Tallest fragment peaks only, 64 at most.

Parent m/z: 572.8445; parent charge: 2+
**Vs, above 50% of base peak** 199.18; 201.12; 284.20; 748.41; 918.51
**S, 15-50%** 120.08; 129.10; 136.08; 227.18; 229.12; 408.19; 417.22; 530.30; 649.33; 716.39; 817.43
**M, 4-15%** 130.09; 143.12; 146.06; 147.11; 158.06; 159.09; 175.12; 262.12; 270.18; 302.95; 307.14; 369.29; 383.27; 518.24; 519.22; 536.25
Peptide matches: {"LLGIVLQTC[+57.0215]K": "firm, 99%"}
Molecular formula: C51H93N13O14S
Monoisotopic mass: 1143.6686 Da
Mass error: +5.1 ppm
Intensity explained: 60%
Bond coverage: 8 of 9
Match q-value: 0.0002
Residues the ladder does not order: none
Interpreted peaks: y1-H2O (129.10); y1-NH3 (130.09); y1 (147.11); a2 (199.18); b2 (227.18); int(GIV) (270.18); b3 (284.20); y2 (307.14); int(LGIV) (383.27); y3 (408.19); y4-H2O (518.24); y4-NH3 (519.22); y4 (536.25); y5 (649.33); y6 (748.41); y8 (918.51)

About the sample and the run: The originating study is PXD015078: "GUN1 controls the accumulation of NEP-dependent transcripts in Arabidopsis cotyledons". The sample material stems from Arabidopsis thaliana. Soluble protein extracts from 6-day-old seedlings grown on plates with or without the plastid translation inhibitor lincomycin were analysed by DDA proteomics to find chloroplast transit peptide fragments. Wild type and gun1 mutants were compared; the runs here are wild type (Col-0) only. The sample: strain: Col-0; genotype: wild type; material: seedlings (cotyledons); treatment: lincomycin; time: 6 days after sowing; extract: soluble protein fraction. Protease used: trypsin. The mass spectrometer was Q Exactive.